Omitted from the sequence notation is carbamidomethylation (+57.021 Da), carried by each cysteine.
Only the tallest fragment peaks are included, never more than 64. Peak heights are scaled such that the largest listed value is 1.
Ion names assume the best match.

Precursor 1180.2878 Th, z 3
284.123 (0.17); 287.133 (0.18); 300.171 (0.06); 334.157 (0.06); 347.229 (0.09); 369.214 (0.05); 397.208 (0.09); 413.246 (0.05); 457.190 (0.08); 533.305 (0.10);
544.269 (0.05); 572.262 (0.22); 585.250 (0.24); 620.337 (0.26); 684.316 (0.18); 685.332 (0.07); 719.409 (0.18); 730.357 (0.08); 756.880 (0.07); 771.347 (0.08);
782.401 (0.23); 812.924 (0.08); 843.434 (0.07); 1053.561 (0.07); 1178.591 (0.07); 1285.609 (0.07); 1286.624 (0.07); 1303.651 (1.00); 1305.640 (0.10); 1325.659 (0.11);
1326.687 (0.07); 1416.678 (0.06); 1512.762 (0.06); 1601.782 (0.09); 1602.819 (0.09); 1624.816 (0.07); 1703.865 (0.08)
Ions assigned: y3 +LSK = 347.229, y4 +W = 533.305, y5 +S = 620.337, y6 +V = 719.409, y11 = 1303.651, y14 +GQI = 1601.782, b6 = 572.262, b8 +PL = 782.401, b12 = 1178.591, b13 +F = 1325.659, b15 +WL = 1624.816, b15^2 = 812.924, y9-18^2 = 544.269, y11-17 = 1286.624, y15-17^2 = 843.434, b20-17^2 = 1053.561, int. PEG = 284.123, int. TGQ = 287.133, int. WL = 300.171, int. LPEG = 397.208, int. PTEE = 457.190, int. PTEEQ = 585.250, int. PTEEQV = 684.316, int. PEGLFW = 730.357
Interpretation: AKGGEEPLPEGLFWLLVTGQIPTEEQVSWLSK 90%
Modified residues: none | Monoisotopic mass: 3537.8395 Da | Precursor error: +0.6 ppm | Bonds covered: 11 of 31 | Protein match: Citrate synthase (CS, A0ABI7ZYG6) | Position in protein: 122-153 | Neutral mass: 3537.842 Da | Order not fixed by the main ion series: A1-E6, P7-L8, P9-L12, W14-L15, L16-T18, G19-I21, P22-Q26, L30-K32

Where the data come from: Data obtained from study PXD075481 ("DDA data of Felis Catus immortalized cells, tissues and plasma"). Sample species: Felis catus. Conditions of this sample: material: brain tissue; health: healthy. Enzymatic digestion was performed using trypsin. Recorded with HCD fragmentation (instrument: Q Exactive HF).